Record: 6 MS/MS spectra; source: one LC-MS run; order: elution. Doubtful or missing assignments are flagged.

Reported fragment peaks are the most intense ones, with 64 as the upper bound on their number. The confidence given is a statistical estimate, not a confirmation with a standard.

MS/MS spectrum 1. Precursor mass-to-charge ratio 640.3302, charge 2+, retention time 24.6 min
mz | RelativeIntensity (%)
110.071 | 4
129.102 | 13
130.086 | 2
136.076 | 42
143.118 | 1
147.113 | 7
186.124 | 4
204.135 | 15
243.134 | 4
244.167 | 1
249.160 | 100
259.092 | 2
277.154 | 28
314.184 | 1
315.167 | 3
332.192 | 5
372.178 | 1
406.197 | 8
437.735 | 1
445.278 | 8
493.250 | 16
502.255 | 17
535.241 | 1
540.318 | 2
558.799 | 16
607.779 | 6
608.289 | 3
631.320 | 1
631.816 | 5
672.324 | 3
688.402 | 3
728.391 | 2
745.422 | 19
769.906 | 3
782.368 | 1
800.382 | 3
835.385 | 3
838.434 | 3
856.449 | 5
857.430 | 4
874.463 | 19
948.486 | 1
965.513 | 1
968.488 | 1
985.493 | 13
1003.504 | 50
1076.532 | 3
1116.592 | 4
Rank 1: unassigned

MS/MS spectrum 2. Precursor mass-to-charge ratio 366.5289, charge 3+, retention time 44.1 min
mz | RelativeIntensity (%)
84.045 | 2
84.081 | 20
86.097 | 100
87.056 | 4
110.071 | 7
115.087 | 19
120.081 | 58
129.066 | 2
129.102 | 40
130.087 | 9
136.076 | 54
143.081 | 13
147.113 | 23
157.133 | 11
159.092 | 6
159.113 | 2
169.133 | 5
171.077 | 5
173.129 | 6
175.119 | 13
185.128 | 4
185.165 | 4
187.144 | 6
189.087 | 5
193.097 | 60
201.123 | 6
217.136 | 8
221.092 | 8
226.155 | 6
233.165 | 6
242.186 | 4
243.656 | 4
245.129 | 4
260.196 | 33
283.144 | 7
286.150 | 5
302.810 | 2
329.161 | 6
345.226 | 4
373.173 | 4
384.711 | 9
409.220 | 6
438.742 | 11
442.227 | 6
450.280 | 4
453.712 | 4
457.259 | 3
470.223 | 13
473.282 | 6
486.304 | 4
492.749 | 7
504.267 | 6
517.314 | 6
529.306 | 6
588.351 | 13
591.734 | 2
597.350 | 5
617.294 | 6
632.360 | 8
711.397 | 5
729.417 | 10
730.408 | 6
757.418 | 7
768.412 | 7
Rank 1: GYFPKEDLK picked at isotope +1 99%
Mods: none
Matched peaks:
86.10,imm(L/I)
193.10,a2
120.08,imm(F)
136.08,imm(Y)
129.10,y1-H2O
260.20,y2
147.11,y1
84.08,imm(K-NH3)
470.22,internal PKED
438.74,y7²⁺
729.42,y6
130.09,y1-NH3
221.09,b2
632.36,y5
504.27,y4
226.16,internal PK
711.40,y6-H2O
242.19,y2-H2O
245.13,internal FP
373.17,internal KED
84.05,imm(E-H2O)

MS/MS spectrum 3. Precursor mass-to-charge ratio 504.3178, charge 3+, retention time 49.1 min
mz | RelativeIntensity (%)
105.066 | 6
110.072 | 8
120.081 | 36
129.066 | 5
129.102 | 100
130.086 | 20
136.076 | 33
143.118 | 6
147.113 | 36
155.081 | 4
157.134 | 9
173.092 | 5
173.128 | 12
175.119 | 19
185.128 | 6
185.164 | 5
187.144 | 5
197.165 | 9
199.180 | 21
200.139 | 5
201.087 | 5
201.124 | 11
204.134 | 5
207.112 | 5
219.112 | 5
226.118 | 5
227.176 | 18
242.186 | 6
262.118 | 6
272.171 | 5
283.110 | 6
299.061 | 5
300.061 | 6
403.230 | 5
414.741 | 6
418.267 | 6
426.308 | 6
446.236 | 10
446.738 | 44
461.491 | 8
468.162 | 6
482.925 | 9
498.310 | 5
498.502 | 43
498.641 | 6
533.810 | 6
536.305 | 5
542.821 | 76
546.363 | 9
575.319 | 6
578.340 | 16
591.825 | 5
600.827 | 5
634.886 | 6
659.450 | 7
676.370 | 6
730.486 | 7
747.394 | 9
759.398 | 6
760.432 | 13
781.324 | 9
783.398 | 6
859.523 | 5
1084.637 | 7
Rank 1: KLLAPGAEAIKATVK picked at isotope +1 99%
Mods: none
Matched peaks:
129.10,y1-H2O
542.82,y11²⁺
147.11,y1
130.09,y1-NH3
578.34,y12²⁺
201.12,y4-NH3²⁺
546.36,y5
1084.64,y11
730.49,y7
659.45,y6
242.19,b2
426.31,b4
418.27,y4
634.89,y13²⁺
533.81,y11-H2O²⁺
498.64,precursor-NH3³⁺ 13C
859.52,y8
498.31,precursor-NH3³⁺
226.12,internal APG

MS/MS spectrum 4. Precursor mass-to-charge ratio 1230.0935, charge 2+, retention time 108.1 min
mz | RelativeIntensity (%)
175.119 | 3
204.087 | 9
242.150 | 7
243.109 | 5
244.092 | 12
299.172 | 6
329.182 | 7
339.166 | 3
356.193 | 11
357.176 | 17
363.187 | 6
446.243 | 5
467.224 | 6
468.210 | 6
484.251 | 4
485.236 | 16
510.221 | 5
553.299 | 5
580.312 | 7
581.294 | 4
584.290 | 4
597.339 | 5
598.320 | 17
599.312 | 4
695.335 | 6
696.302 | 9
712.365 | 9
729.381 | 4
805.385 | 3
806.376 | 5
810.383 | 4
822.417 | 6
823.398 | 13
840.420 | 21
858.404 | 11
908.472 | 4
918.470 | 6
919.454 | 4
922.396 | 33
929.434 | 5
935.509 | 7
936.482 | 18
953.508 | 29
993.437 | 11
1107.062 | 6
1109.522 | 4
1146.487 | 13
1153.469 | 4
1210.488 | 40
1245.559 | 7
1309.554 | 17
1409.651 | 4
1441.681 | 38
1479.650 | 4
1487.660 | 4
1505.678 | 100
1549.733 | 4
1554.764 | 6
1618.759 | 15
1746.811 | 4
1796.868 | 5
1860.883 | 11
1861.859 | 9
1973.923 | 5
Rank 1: DAGLQINQLPVVGC[Carbamidomethyl]APEWM[Oxidation]SEK picked at isotope +1 98%
Mods: carbamidomethylation on C14 and oxidation on M19
Matched peaks:
1505.68,y13
1210.49,y10
1441.68,y13-CH4SO
922.40,y7
953.51,b9
840.42,b8
936.48,b9-NH3
357.18,b4
598.32,b6
1309.55,y11
485.24,b5
1618.76,y14
823.40,b8-NH3
1146.49,y10-CH4SO
244.09,b3
356.19,internal QIN
993.44,y8
858.40,y7-CH4SO
712.37,b7
696.30,y5
242.15,internal LQ
580.31,b6-H2O
1245.56,y11-CH4SO
329.18,a4
695.34,b7-NH3
299.17,internal GLQ
822.42,b8-H2O
1554.76,y14-CH4SO
468.21,b5-NH3
467.22,b5-H2O
363.19,y3
510.22,y4
1796.87,y16-CH4SO
929.43,y8-CH4SO
1973.92,y17
243.11,internal NQ
1153.47,y9
581.29,b6-NH3
1487.66,y13-H2O
1746.81,y15
484.25,internal QINQ
339.17,b4-H2O

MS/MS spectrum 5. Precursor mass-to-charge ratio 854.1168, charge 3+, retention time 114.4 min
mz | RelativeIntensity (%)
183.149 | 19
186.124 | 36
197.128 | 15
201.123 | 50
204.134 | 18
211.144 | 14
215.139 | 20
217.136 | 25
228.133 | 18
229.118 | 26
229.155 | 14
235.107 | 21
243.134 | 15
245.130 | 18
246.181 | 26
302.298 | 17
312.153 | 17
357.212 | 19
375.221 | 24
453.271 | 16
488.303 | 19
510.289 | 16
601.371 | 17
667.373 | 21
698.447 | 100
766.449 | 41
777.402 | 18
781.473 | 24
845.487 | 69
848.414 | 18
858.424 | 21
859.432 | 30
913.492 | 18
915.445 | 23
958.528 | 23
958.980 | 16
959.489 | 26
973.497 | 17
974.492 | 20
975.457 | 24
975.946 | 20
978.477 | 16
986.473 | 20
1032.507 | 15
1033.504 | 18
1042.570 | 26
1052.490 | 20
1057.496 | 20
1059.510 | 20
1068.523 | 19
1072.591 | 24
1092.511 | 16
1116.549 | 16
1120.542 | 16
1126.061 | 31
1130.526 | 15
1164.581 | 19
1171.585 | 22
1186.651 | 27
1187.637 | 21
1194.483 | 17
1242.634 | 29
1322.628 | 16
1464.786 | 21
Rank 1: AGKPAIEVFEEAMNNIM[Oxidation]PLLEVK picked at isotope +1 90% or AGKPAIEVFEEAMN[Deamidated]NIM[Oxidation]PLLEVK 5%
Either deamidation, or the instrument picked a heavier isotope.
Mods: oxidation on M17
Matched peaks, taking the likeliest candidate:
698.45,y6
845.49,y7
766.45,b8
1242.63,b12
1186.65,y10
246.18,y2
1042.57,b10
1072.59,y9
375.22,y3
1171.59,b11
667.37,b7
1059.51,y18-NH3²⁺
357.21,y3-H2O
488.30,y4
510.29,internal PAIEV
453.27,internal PLLE
229.16,y2-NH3

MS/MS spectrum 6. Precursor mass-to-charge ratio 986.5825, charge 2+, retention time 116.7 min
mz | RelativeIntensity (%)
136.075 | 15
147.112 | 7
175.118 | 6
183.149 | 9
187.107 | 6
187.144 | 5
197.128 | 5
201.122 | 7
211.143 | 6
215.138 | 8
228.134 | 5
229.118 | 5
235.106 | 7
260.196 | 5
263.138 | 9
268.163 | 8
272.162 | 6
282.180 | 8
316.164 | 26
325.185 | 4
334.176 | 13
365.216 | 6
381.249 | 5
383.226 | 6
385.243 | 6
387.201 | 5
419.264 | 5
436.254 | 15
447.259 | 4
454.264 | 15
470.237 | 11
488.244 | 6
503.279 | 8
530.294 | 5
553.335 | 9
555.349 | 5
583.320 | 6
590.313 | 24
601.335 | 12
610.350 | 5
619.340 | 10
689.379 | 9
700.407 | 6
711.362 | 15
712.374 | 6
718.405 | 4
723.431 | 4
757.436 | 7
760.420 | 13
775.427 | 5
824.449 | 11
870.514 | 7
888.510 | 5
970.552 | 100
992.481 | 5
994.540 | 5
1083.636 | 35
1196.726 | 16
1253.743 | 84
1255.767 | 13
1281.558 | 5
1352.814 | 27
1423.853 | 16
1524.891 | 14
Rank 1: FSVLTAVGLLPIAVSGADIK picked at isotope +1 99%
Mods: none
Matched peaks:
970.55,y10
1253.74,y13
1083.64,y11
1352.81,y14
316.16,b3-H2O
590.31,y6
1423.85,y15
1196.73,y12
1524.89,y16
334.18,b3
760.42,y8
601.34,b6-H2O
619.34,b6
689.38,y7
183.15,internal LP-CO
503.28,y5
215.14,internal LT
282.18,internal PIA
870.51,b9-H2O
235.11,b2
147.11,y1
201.12,internal DI-CO
700.41,b7-H2O
211.14,internal LP
272.16,internal TAV
385.24,internal VLTA
187.11,internal SV
260.20,y2
187.14,internal LT-CO
197.13,internal LT-H2O
888.51,b9
228.13,internal AVG
229.12,internal DI
381.25,internal GLLP
419.26,a4
530.29,b5-H2O
775.43,b8
447.26,b4
718.41,b7

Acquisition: Protein cleavage by trypsin.